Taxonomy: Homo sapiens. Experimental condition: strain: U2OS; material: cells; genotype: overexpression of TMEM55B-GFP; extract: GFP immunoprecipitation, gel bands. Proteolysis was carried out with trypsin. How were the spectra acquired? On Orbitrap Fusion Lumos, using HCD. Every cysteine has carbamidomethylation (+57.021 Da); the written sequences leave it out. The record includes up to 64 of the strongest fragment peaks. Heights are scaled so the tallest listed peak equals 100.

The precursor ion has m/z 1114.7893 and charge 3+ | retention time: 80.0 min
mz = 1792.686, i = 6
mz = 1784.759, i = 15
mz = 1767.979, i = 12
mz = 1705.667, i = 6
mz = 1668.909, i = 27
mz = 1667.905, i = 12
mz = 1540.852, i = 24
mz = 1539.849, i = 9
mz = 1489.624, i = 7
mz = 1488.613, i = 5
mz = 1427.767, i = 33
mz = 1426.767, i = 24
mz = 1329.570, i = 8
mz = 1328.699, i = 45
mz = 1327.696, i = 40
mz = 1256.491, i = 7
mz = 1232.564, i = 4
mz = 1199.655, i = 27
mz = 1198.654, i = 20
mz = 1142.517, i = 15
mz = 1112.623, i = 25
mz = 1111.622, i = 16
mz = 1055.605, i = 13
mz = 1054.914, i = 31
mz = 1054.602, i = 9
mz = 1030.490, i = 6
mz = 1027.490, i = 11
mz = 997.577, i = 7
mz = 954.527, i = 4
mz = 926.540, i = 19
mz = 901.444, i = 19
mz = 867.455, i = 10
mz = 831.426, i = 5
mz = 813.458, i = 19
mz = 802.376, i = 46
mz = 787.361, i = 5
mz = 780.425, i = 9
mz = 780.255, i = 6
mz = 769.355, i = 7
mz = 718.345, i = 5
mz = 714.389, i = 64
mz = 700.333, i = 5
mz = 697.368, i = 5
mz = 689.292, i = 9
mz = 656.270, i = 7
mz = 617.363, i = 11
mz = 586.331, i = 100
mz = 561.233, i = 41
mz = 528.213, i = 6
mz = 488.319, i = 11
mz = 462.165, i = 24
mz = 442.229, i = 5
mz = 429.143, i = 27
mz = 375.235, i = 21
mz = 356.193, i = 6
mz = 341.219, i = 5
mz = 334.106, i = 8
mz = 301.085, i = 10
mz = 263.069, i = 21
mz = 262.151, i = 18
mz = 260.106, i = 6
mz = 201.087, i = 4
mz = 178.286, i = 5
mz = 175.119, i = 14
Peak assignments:
175.12,y1 +R
262.15,y2 +S
375.24,y3 +L
488.32,y4 +I
617.36,y5 +E
780.43,y6 +Y
867.46,y7 +S
1027.49,y8 +C
1142.52,y9 +D
1488.61,y12 +CGE
1705.67,y14 +GC
1792.69,y15 +S
201.09,b2 +EA
442.23,b4 +LQ
718.35,b6 +FE
831.43,b7 +I
700.33,b6-H2O
1489.62,y12 13C
Peptide call: EALQFEIDDSSPSMSGCCGEDCSYEILSR
Reliability: firm, 99%
PTMs: only the fixed ones | Formula: C135H208N36O55S4 | Theoretical neutral mass: 3341.3469 Da | Precursor error: -0.2 ppm | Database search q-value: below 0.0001